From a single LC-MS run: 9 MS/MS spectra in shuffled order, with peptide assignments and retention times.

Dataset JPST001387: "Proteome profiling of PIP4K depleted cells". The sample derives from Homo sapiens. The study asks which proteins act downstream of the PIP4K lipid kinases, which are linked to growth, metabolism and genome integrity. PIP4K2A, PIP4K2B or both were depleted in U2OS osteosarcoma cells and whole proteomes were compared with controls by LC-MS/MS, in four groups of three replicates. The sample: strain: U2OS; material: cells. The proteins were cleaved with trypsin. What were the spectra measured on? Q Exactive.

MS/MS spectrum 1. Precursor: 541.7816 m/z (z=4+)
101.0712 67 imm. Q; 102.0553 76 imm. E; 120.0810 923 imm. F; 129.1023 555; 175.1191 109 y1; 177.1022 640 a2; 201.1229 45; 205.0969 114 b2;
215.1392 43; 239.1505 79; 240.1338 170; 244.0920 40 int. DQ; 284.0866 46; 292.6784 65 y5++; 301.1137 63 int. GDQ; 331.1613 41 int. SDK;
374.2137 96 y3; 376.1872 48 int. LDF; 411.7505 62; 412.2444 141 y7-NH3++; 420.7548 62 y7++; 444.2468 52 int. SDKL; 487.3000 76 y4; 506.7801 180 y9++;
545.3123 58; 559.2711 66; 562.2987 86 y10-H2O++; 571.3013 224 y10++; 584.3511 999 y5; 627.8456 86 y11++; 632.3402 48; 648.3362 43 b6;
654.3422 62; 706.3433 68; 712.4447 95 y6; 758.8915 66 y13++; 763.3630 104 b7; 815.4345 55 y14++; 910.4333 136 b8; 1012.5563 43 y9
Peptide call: GFSDKLDFLEGDQKPLAQR - secure
RT (min): 86.5

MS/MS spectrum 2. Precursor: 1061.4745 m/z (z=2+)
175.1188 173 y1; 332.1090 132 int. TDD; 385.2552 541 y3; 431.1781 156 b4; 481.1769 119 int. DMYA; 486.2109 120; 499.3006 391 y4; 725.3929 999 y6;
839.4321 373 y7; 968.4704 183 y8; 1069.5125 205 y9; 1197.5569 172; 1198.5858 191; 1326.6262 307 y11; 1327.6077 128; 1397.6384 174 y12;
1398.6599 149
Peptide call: VTDDMYAEQTENPENPLR - secure
RT (min): 68.6

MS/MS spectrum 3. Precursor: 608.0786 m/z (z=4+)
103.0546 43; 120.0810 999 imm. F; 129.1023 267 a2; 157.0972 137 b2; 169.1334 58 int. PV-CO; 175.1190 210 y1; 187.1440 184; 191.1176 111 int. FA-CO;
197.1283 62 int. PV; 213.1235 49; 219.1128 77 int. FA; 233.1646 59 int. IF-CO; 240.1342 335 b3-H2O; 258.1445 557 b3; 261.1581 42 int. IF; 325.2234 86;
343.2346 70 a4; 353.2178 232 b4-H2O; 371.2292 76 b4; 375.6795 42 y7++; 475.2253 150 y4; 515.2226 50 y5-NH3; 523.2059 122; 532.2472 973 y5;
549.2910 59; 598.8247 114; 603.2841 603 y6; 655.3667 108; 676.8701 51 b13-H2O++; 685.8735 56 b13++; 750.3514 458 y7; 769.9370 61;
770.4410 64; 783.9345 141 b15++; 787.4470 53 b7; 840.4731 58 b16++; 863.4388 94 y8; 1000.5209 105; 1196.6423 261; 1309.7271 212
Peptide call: GVTIPYRPKPSSSPVIFAGGQDR - secure
RT (min): 58.1

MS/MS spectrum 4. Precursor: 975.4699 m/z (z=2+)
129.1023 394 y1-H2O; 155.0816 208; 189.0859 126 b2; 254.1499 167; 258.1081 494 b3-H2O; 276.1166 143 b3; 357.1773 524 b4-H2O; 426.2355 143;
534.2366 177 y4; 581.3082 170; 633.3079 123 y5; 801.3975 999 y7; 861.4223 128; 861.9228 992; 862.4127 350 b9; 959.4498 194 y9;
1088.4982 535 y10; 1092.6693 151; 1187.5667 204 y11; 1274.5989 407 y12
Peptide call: TSSVLGMSVESAPAVEEEK - secure
RT (min): 80.9

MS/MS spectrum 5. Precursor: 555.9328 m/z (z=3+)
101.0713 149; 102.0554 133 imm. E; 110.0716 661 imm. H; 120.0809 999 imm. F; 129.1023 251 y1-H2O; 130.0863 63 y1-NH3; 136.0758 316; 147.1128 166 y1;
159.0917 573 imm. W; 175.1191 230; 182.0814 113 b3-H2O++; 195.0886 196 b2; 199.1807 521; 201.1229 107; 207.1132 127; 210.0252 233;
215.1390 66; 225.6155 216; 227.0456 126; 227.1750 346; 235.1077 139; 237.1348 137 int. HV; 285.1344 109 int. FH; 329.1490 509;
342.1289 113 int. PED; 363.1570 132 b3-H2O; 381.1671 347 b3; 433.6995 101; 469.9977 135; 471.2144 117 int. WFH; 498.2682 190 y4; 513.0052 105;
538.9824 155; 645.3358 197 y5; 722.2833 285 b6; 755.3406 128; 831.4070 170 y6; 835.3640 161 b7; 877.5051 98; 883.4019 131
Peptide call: HGWPEDIWFHVDK - secure
RT (min): 100.4

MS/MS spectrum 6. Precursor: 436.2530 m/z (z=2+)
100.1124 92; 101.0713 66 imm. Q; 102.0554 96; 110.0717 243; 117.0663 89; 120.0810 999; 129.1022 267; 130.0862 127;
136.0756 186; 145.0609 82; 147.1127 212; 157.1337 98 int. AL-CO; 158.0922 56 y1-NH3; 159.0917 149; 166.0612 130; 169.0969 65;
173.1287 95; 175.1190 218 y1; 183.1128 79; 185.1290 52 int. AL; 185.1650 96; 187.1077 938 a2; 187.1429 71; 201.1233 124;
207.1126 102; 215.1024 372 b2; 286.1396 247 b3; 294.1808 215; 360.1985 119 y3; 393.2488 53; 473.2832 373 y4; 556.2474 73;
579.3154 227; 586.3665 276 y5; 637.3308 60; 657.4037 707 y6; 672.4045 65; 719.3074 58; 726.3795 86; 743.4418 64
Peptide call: DVALLQGR - secure
RT (min): 41.4

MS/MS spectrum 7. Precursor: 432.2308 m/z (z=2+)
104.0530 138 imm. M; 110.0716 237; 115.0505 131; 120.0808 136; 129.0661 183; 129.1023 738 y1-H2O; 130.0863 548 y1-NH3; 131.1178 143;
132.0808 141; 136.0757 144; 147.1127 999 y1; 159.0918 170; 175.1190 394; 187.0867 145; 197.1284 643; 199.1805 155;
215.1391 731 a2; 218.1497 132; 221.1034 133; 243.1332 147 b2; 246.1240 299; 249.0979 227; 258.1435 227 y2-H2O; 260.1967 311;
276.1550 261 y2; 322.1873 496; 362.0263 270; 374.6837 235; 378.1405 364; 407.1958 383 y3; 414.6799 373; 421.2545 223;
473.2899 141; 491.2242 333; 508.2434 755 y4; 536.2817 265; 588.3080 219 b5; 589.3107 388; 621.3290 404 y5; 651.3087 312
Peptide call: EILTMEK - secure
RT (min): 23.9

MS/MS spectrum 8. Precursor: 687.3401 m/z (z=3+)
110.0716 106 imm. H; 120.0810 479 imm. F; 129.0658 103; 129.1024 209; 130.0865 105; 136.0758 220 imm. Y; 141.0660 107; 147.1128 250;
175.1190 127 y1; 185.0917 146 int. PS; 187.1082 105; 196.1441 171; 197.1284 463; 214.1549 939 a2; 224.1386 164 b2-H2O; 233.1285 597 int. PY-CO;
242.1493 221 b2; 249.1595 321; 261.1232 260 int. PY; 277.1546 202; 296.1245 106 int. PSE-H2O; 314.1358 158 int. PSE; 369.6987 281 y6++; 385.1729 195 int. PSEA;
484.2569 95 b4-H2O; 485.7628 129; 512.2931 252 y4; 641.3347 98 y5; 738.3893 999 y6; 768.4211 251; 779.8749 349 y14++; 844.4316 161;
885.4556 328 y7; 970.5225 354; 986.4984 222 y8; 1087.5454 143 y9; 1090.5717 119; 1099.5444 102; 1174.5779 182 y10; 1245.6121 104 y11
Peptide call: QLPYPSEASTTFPESHLR - secure
RT (min): 69.4

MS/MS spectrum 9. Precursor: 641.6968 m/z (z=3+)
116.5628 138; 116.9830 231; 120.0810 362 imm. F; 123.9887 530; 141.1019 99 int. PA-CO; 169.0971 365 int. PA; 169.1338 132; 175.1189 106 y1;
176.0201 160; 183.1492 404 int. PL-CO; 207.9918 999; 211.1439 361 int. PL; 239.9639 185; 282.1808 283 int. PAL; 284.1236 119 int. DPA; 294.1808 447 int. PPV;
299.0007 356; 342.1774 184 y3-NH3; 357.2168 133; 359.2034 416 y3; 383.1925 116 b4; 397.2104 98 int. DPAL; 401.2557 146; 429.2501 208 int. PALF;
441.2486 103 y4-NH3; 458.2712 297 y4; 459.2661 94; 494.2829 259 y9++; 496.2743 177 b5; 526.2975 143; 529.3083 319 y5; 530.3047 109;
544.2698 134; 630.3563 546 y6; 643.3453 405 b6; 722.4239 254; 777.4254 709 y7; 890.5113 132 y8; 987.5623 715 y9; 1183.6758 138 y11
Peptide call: VDPALFPPVPLFTAVPSR - secure
RT (min): 154.8